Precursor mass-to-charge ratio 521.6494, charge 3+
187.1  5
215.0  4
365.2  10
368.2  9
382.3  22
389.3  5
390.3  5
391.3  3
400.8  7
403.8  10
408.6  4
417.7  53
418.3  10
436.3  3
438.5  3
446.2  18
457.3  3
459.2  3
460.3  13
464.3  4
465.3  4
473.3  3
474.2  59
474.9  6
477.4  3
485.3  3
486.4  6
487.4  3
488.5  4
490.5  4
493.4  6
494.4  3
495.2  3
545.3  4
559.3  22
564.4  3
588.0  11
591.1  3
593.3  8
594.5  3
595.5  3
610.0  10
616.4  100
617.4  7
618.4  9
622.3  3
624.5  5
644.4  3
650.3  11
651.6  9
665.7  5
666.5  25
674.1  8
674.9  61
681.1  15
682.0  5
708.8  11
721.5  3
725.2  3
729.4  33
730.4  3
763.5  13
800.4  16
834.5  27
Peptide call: PRPIEGLALGLGLEK
Match probability: 99%
Competing matches: none close
Calculated mass: 1561.9192 Da | Error: +4.6 ppm | Share of listed intensity explained: 61% | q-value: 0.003 | Neutral mass: 1561.926 Da | Residues the ladder does not order: P1-I4
Ions assigned: y3 = 389.3, y4 = 446.2, y5 = 559.3, y6 = 616.4, y7 = 729.4, y7++ = 365.2, y8 = 800.4, y8++ = 400.8, y9++ = 457.3, b4 = 464.3, b5 = 593.3, b6 = 650.3, b7 = 763.5, b7++ = 382.3, b8 = 834.5, b8++ = 417.7, b9++ = 474.2, b12++ = 588.0, b13++ = 644.4, b14++ = 708.8, b5 isotope = 594.5, y6 isotope = 617.4, y7 isotope = 730.4

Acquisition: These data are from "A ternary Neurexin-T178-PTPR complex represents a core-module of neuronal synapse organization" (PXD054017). Species in the dataset: Mus musculus and Rattus norvegicus. Multi-epitope affinity purifications with many antibodies against synaptic proteins, using solubilized mouse brain membranes, were analysed by label-free MS to map trans-synaptic protein networks; IgG and target-knockout APs serve as negative controls. Knockdown of the tetraspanin T178B in cultured neurons tested its role in the Neurexin-T178-PTPR core module. Sample details: material: brain membrane fraction; treatment: affinity purification with anti-CAC1E; method: Orbitrap Elite, CID top10. Proteolysis: trypsin. Which fragmentation method? CID. Fragments were measured at unit resolution, so match them within 0.5 m/z.